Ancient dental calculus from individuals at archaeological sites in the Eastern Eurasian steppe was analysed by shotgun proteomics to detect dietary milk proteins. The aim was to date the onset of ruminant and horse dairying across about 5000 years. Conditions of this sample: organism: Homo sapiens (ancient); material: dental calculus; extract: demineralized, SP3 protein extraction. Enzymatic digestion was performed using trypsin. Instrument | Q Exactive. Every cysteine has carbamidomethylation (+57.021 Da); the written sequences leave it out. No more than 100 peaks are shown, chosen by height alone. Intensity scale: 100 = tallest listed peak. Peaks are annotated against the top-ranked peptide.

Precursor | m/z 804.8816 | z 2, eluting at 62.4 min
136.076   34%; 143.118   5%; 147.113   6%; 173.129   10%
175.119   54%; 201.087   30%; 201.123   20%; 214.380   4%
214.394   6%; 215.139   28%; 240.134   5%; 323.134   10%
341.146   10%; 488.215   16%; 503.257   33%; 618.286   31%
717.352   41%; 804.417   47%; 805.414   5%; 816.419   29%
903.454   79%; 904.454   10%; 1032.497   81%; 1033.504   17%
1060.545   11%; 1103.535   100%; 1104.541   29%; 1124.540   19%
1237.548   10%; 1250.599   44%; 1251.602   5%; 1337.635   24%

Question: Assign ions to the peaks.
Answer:
175.119: y1
503.257: y4
618.286: y5
717.352: y6
816.419: y7
903.454: y8
1032.497: y9
1103.535: y10
1250.599: y11
1337.635: y12
201.087: b2
341.146: b4-H2O
488.215: b5-H2O
904.454: y8 iso1
1033.504: y9 iso1
1104.541: y10 iso1
1251.602: y11 iso1

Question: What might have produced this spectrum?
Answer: EAASFAESVVDQAER (confident, 99%)

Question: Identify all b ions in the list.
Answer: b2.